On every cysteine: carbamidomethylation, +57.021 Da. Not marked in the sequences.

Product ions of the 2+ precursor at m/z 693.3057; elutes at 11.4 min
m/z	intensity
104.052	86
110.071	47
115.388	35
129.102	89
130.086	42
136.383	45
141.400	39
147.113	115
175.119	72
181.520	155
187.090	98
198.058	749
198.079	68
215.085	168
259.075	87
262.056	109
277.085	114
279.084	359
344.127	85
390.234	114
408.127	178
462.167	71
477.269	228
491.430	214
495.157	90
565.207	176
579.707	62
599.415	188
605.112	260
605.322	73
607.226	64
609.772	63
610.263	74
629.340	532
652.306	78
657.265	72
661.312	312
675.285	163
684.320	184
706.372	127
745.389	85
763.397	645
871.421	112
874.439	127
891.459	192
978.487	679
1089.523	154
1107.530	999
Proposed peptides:
1) MM(ox)ESQGTQSGSVK, moderate, 80%
2) M(ox)MESQGTQSGSVK, very low, 20%
The site of the modification is ambiguous.
Protein's organism: Toxoplasma gondii
Neutral mass: 1384.597 Da
Peak identities (best match): 147.11 is y1 +K | 390.23 is y4 +GSV | 477.27 is y5 +S | 605.32 is y6 +Q | 706.37 is y7 +T | 763.40 is y8 +G | 891.46 is y9 +Q | 978.49 is y10 +S | 1107.53 is y11 +E | 279.08 is b2 +MM(ox) | 408.13 is b3 +E | 495.16 is b4 +S | 129.10 is y1-H2O | 130.09 is y1-NH3 | 745.39 is y8-H2O | 874.44 is y9-NH3 | 1089.52 is y11-H2O | 215.09 is b2-CH4SO | 344.13 is b3-CH4SO | 661.31 is precursor-CH4SO^2 | 259.08 is int. M(ox)E-H2O | 277.09 is int. M(ox)E | 104.05 is immonium M

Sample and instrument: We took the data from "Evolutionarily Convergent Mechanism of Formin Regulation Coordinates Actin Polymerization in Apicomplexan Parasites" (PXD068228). Biological source: Toxoplasma gondii ME49. Digestion: trypsin. The mass spectrometer was Orbitrap Eclipse.